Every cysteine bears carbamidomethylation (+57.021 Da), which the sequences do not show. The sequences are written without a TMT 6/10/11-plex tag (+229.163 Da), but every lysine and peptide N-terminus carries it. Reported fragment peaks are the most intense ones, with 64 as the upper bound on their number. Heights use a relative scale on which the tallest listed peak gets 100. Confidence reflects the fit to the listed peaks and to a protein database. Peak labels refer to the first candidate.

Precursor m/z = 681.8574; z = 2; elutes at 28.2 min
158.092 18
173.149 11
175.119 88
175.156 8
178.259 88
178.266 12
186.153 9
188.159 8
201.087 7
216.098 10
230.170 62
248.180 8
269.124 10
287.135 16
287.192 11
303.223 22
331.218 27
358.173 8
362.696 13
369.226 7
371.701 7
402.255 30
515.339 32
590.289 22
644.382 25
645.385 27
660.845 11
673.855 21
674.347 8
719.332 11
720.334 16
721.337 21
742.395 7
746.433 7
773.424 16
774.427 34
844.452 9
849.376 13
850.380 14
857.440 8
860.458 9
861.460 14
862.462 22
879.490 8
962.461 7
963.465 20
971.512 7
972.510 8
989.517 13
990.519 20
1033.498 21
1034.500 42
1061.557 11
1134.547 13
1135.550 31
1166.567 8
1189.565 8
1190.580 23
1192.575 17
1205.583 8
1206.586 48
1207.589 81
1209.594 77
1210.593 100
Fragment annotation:
| m/z | ion |
|---|---|
| 158.09 | y1-NH3 |
| 175.12 | y1 |
| 230.17 | cleaved tag |
| 287.14 | y2-NH3 |
| 303.22 | a1 |
| 331.22 | b1 |
| 358.17 | y3-NH3 |
| 402.26 | b2 |
| 515.34 | b3 |
| 590.29 | y5 |
| 644.38 | b4 |
| 719.33 | y6 |
| 773.42 | b5 |
| 860.46 | b6 |
Leading candidate: TAIEESQAER (0.99)
Elemental formula: C53[13C]4H96N15[15N]O22
Precursor neutral mass: 1361.700 Da

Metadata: Species: Cricetulus griseus. The study compares the proteomes of antibody-producing Chinese hamster lung (CHL-YN) cells, antibody-producing CHO-K1 cells and Chinese hamster lung tissue. The aim is to find which features of the fast-growing CHL-YN host come from the tissue and which are unique to the cell line. Biological triplicates of each group were TMT10plex-labelled, pooled and fractionated into 24 fractions, so each run holds all groups. Sample conditions: tmt channels: CHO-K1-IgG cells, CHL-YN-IgG cells, lung tissue (triplicates); fraction: 23. enzyme=trypsin. Note that the data were acquired on Orbitrap Fusion Lumos with HCD fragmentation.